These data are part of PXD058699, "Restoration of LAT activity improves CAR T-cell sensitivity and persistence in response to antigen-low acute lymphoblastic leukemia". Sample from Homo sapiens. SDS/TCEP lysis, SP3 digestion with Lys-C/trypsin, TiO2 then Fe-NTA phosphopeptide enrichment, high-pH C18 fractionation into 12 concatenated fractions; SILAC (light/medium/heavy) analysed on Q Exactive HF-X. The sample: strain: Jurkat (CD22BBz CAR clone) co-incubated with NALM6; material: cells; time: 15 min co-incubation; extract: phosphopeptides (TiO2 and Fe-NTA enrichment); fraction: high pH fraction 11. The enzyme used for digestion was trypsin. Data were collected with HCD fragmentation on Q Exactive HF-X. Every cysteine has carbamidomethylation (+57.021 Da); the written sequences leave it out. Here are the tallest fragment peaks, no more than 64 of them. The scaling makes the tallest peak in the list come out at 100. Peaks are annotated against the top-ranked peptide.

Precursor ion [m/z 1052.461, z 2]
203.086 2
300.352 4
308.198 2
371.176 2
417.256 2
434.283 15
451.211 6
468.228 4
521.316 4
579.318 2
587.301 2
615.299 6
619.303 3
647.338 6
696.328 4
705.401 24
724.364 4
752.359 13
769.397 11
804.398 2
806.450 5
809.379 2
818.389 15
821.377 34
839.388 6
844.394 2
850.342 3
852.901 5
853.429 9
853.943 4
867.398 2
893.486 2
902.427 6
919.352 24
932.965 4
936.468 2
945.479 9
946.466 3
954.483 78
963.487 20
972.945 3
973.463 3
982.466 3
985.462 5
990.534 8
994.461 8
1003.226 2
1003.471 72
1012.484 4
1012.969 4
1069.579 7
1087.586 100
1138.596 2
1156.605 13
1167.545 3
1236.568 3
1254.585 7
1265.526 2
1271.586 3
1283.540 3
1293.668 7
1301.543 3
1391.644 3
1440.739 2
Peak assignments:
ion	m/z
b(2)	203.086
b(4)-H3PO4	371.176
y(4)-NH3	417.256
y(4)	434.283
b(5)-H3PO4	468.228
y(5)	521.316
b(6)-H3PO4	615.299
y(13)-H3PO4²⁺	647.338
y(13)²⁺	696.328
y(7)	705.401
b(7)-H3PO4	752.359
y(15)-H3PO4²⁺	769.397
y(8)	806.450
y(15)-H2O²⁺	809.379
y(15)²⁺	818.389
b(7)	850.342
y(16)-H3PO4²⁺	852.901
y(9)	893.486
y(17)-H3PO4²⁺	902.427
b(8)-H3PO4	919.352
y(10)	990.534
precursor-H3PO4²⁺	1003.471
y(11)-H2O	1069.579
y(11)	1087.586
y(12)-H3PO4	1156.605
y(12)-H2O	1236.568
y(12)	1254.585
y(13)-H3PO4	1293.668
b(12)-H3PO4	1301.543
y(13)	1391.644
y(14)-H3PO4	1440.739
Best hit: AMVS(+79.97)PFHS(+79.97)PPSTPSSPGVR(+6.02) (prob. 0.99)
Cleavages seen: 11 of 18
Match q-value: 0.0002
Taxon: Homo sapiens
Measured neutral mass: 2102.907 Da
Stretches of unproven order: A1-M2, V3-S4, P5-F6, P13-S14, P16-R19